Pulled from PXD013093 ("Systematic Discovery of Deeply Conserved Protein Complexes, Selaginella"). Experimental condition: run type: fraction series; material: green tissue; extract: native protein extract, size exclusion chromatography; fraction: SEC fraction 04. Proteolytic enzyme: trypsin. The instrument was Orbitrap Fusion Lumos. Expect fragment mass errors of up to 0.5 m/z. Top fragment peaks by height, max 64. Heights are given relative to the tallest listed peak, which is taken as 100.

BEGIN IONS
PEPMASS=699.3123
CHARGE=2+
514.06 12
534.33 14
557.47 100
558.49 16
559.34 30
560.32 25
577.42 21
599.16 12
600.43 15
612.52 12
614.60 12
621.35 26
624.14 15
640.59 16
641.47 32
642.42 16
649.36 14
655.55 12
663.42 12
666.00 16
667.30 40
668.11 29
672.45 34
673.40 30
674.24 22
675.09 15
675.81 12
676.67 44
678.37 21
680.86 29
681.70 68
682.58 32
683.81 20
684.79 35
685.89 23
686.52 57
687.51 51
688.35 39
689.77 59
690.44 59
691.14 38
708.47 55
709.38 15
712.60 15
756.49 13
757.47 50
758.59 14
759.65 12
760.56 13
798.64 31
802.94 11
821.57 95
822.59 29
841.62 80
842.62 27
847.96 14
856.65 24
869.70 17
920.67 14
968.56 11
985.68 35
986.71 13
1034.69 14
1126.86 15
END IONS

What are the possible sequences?
  EAYNVLSSEDDR: 99%

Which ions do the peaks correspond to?
y4 534.33
b5-H2O 559.34
b5 577.42
y5 621.35
y6 708.47
y6 M+1 709.38
b7-NH3 760.56
y7 821.57
y7 M+1 822.59
y8 920.67
y9 1034.69

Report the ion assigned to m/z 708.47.
m/z 708.47, ion y6, the last 6 residues (SSEDDR), charge 1+.

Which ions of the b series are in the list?
b5.